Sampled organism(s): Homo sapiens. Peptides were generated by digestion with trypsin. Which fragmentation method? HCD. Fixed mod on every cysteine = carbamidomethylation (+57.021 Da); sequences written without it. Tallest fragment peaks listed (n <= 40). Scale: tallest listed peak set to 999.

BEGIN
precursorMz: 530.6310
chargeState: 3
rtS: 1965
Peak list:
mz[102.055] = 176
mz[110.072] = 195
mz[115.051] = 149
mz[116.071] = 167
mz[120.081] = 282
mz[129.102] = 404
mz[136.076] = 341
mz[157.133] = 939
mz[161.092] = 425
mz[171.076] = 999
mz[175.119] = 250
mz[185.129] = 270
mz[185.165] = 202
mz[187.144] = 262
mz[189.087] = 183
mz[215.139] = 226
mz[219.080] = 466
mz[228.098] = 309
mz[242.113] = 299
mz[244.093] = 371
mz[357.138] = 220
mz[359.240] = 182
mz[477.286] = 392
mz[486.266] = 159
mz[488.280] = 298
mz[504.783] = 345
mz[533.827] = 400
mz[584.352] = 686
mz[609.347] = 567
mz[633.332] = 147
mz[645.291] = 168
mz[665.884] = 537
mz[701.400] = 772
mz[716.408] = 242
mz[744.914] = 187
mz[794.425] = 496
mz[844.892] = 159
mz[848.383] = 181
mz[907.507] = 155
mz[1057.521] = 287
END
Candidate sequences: {"TSAYTLIAPNINRR": "99%"}
PTMs: none; Error: +1.7 ppm; Share of listed intensity explained: 53%; Bonds covered: 7 of 13; Protein match: Epithelial-stromal interaction protein 1 (EPSTI1, Q96J88); Position in protein: 64-77; Protein's organism: Homo sapiens; Measured neutral mass: 1588.871 Da; Residues whose order the peaks leave open: I7-R13
Assigned peaks:
m/z 171.076: b2-H2O
m/z 157.133: int IA-CO
m/z 701.400: y12^2+
m/z 584.352: y10^2+
m/z 665.884: y11^2+
m/z 161.092: a2
m/z 533.827: y9^2+
m/z 477.286: y8^2+
m/z 136.076: Imm-Y
m/z 242.113: b3-H2O
m/z 185.129: int IA
m/z 187.144: int TL-CO
m/z 175.119: y1
m/z 215.139: int TL
m/z 744.914: y13^2+
m/z 189.087: b2